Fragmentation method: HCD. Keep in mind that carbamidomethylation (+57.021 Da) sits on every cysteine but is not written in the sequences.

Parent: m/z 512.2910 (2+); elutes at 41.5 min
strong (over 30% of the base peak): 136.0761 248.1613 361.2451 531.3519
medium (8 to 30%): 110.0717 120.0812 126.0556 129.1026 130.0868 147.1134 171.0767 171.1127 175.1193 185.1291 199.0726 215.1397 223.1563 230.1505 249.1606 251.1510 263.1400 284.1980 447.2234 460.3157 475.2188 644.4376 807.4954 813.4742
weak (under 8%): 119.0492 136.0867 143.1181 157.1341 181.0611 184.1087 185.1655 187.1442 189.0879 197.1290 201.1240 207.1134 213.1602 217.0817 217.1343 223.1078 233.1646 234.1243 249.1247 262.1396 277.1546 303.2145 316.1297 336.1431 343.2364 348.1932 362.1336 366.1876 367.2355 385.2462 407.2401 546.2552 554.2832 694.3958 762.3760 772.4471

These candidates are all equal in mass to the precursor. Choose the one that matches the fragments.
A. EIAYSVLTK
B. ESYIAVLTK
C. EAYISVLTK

Option B, ESYIAVLTK.

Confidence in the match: 0.99
Peak labels: y1-H2O (129.1026), y1-NH3 (130.0868), immonium Y (136.0761), int. AV-CO (143.1181), y1 (147.1134), int. IA-CO (157.1341), int. AV (171.1127), int. IA (185.1291), int. VL-CO (185.1655), int. LT-CO (187.1442), a2 (189.0879), int. LT-H2O (197.1290), b2-H2O (199.0726), int. VL (213.1602), int. LT (215.1397), b2 (217.0817), y2-H2O (230.1505), y2 (248.1613), int. YI-CO (249.1606), int. YI (277.1546), int. IAV (284.1980), y3-H2O (343.2364), int. YIA (348.1932), y3 (361.2451), b3-H2O (362.1336), int. AVLT (385.2462), y4 (460.3157), b4-H2O (475.2188), y5 (531.3519), b5-H2O (546.2552), y6 (644.4376), y7 (807.4954)